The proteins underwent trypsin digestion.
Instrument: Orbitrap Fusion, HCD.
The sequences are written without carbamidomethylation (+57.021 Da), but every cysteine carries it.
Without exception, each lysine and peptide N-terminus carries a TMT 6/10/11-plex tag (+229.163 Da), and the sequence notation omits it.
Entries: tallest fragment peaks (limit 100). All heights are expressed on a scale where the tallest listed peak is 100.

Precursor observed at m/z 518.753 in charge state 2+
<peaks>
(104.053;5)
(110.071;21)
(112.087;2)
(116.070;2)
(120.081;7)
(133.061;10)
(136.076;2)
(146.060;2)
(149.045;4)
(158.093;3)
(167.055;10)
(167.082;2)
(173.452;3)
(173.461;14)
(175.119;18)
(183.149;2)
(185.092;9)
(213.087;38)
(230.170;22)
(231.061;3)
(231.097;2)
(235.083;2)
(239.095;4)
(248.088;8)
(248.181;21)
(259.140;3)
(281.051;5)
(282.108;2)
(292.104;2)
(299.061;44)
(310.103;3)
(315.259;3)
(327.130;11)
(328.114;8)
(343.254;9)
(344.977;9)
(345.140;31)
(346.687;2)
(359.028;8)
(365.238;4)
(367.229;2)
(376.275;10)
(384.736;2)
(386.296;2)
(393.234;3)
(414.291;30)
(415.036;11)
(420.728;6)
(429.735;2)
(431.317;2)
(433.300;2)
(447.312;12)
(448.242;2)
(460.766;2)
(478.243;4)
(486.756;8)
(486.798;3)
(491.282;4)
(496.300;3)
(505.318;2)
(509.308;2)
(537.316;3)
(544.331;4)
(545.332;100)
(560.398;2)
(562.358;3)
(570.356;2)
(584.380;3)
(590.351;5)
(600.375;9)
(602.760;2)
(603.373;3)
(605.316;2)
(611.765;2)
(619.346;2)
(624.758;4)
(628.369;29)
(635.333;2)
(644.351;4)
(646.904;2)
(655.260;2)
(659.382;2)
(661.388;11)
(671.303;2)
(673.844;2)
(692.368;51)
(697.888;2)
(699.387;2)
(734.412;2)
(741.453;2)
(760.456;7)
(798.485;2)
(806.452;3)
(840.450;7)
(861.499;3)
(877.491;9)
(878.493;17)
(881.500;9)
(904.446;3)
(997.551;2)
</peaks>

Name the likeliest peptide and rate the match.
#1 LAMM[+15.9949]PDN	0.99

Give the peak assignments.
{"104.053": "M immonium", "133.061": "y1", "230.170": "intact tag", "231.061": "y2-NH3", "248.088": "y2", "315.259": "a1", "327.130": "y3-H2O", "328.114": "y3-NH3", "343.254": "b1", "345.140": "y3", "386.296": "a2", "414.291": "b2", "486.756": "precursor-CH4SO^2", "545.332": "b3", "628.369": "b4-CH4SO", "692.368": "b4", "840.450": "b6-CH4SO", "904.446": "b6"}

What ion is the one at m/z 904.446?
The peak at m/z 904.446 is assigned to b6, which represents the first 6 residues (LAMMPD), charge 1+.

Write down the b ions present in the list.
b1, b2, b3, b4 and b6.

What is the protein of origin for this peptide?
Synaptogyrin-4 (SYNGR4, O95473), residues 228 to 234.